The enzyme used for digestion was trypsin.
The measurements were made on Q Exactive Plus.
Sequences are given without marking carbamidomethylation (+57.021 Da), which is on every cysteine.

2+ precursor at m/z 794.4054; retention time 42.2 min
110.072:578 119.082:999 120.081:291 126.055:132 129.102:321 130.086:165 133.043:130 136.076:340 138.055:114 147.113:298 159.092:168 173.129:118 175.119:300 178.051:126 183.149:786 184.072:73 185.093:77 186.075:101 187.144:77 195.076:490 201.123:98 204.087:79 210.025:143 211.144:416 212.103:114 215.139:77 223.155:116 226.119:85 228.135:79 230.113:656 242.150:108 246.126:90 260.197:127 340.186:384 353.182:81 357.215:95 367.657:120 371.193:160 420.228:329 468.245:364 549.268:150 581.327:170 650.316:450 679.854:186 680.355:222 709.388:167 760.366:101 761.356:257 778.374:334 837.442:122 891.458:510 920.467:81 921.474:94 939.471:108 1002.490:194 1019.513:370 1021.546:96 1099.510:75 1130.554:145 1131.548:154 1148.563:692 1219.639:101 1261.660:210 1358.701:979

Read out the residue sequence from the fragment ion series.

Neutral precursor mass: 1586.796 Da, from m/z 794.4054 at charge 2+.

Series: y; read from: C-terminus; start: water plus a proton (19.018):
y1 147.113: +128.095 = K
y2 260.197: +113.084 = L/I
y3 420.228: +160.031 = C(+57.02)
y4 549.268: +129.040 = E
y5 650.316: +101.048 = T
y6 778.374: +128.058 = Q
y7 891.458: +113.084 = L/I
y8 1019.513: +128.055 = Q
y9 1148.563: +129.050 = E
y10 1261.660: +113.097 = L/I
y11 1358.701: +97.041 = P
Beyond the last y ion, up to the whole peptide (MH+): 229.10 = a gap consistent with Q + T

Reading, N- to C-terminus: <229.10>PLEQLQTECLK (unresolved stretches are given as masses). Leu and Ile weigh the same, so both are written L.

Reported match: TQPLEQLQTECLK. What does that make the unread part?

TQ accounts for the 229.10 gap (calc. 229.106).
Peptide mass: 1586.797 Da (calculated).

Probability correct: 0.99
Interpreted peaks: 1358.701 y11, 183.149 internal PL-CO, 1148.563 y9, 230.113 b2, 891.458 y7, 650.316 y5, 211.144 internal PL, 340.186 internal PLE, 1019.513 y8, 468.245 internal QPLE, 778.374 y6, 420.228 y3, 129.102 y1-H2O, 147.113 y1, 761.356 y6-NH3, 680.355 y11++ 13C, 1261.660 y10, 1002.490 y8-NH3, 679.854 y11++, 581.327 internal PLEQL, 709.388 internal PLEQLQ, 130.086 y1-NH3, 371.193 internal LEQ, 1131.548 y9-NH3, 549.268 y4, 1130.554 y9-H2O, 133.043 imm. C(cam), 260.197 y2, 212.103 b2-H2O, 242.150 internal QL, 760.366 y6-H2O, 921.474 b8-NH3, 226.119 internal QP, 353.182 internal LEQ-H2O